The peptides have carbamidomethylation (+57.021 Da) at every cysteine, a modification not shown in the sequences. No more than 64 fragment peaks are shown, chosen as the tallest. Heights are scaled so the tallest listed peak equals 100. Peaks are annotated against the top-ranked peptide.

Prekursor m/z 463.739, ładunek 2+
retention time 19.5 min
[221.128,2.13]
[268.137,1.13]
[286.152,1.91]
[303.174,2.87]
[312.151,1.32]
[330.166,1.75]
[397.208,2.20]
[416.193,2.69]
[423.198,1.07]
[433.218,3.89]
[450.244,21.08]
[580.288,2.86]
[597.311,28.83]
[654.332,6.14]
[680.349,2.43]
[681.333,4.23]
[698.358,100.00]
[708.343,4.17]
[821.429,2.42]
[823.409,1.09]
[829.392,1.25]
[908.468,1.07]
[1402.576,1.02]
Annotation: y2+ +QR = 303.17; y3+ +F = 450.24; y4+ +F = 597.31; y5+ +T = 698.36; b3+ +DIT = 330.17; y2-NH3+ = 286.15; y3-NH3+ = 433.22; y4-NH3+ = 580.29; y5-H2O+ = 680.35; y5-NH3+ = 681.33; b3-H2O+ = 312.15; int. FFQ = 423.20
Top hit: DITFFQR [confident, 99%]
Chemical formula: C43H63N11O12 | Theoretical neutral mass: 925.4658 Da | Matched intensity: 87% | Backbone bonds with an ion: 4 of 6 | Order not shown by the fragments: D1-I2, Q6-R7

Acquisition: Digestion of the proteins employed trypsin. Spectrometer: timsTOF Pro.